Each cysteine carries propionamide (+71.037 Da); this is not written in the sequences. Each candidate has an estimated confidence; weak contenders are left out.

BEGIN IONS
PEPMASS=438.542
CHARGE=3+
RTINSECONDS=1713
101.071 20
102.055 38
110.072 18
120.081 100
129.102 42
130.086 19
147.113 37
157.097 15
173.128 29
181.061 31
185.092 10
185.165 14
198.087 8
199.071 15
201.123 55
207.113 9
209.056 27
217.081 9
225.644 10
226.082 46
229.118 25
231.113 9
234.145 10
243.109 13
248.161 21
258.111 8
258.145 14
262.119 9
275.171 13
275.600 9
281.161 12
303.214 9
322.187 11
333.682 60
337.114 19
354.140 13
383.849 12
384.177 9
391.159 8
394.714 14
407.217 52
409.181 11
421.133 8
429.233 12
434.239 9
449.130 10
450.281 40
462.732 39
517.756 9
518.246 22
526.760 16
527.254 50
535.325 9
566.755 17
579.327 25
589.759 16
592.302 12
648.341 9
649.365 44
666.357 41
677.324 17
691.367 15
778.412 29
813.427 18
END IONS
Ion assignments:
m/z 101.071: Q immonium
m/z 102.055: a1
m/z 120.081: F immonium
m/z 129.102: y1-H2O
m/z 130.086: y1-NH3
m/z 147.113: y1
m/z 199.071: int SE-H2O
m/z 217.081: int SE
m/z 225.644: y3++
m/z 226.082: b2-H2O
m/z 243.109: int NQ
m/z 258.111: int QE
m/z 281.161: y4-H2O++
m/z 303.214: y2
m/z 333.682: y5++
m/z 354.140: b3-H2O
m/z 407.217: y6++
m/z 450.281: y3
m/z 462.732: y7-H2O++
m/z 526.760: y8-H2O++
m/z 527.254: y8-NH3++
m/z 579.327: y4
m/z 648.341: y5-H2O
m/z 666.357: y5
m/z 813.427: y6
Potential peptides:
* ENQEFSEFRK | confident
Modifications: none; Elemental formula: C57H84N16O20; Calculated mass: 1312.6048 Da; Explained intensity: 54%; Cleavages seen: 6 of 9; Protein: Glioblastoma amplified sequence (NIPSNAP2, Q3SWX4); Position in protein: 146-155; Organism: Bos taurus

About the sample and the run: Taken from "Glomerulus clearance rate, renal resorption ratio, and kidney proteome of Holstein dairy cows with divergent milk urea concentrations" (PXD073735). Derived from Bos taurus. The sample: strain: German Holstein; material: kidney cortex and medulla; medium: total mixed ration, 15% crude protein. The enzyme used for digestion was trypsin. Data were collected on Q Exactive HF.